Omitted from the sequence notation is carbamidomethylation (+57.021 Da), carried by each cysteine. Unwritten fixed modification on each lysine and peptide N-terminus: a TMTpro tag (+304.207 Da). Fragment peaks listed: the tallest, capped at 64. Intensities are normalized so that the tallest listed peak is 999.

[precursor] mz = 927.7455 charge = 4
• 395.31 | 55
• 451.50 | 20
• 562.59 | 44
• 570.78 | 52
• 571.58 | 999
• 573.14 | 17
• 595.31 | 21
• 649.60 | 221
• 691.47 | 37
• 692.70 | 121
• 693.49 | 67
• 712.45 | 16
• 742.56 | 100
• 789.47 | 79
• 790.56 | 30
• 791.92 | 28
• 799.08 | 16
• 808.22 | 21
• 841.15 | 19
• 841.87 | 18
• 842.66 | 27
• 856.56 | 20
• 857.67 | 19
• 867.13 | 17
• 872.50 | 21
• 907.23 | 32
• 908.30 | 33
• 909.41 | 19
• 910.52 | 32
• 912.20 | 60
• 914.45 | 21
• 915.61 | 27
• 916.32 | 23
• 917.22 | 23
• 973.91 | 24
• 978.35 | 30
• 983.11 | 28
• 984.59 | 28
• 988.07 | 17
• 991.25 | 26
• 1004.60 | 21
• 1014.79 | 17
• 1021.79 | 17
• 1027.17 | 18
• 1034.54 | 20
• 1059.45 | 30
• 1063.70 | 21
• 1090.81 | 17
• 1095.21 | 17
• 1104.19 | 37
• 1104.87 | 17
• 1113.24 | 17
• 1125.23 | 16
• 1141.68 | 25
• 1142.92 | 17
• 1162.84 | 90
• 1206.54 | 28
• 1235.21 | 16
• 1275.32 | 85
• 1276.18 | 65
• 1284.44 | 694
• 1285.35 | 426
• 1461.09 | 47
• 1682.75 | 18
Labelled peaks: y5^2 at 395.31; y1 at 451.50; y9^2 at 571.58; y3 at 595.31; y10^2 at 649.60; y4 or y11^2 at 692.70; y12^2 at 742.56; y5 at 789.47; y5 M+1 at 790.56; y14^2 at 842.66; y6-H2O at 872.50; b6 at 1059.45; y18^2 at 1063.70; b18-H2O^2 at 1104.19; y9 at 1141.68; b19^2 at 1162.84; b21-H2O^2 at 1275.32; b21^2 at 1284.44
Best candidate: T[Phospho]PESFLGPNAALVDLDSLVSRPGPTPPGSK, 65% / TPES[Phospho]FLGPNAALVDLDSLVSRPGPTPPGSK, 20%
Measured neutral mass: 3706.953 Da

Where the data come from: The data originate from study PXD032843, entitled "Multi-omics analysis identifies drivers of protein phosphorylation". Sample: Mus musculus. Sample conditions: strain: Collaborative Cross strains (mixed in multiplex); material: kidney; treatment: fasted 6 hours; extract: Fe-NTA phosphopeptide enrichment; multiplexed samples: male and female mice of 58 Collaborative Cross strains plus pooled reference. Proteolytic enzyme: Lys-C. For these spectra the fragmentation method was CID. Low-resolution MS/MS; allow 0.5 m/z on fragment masses.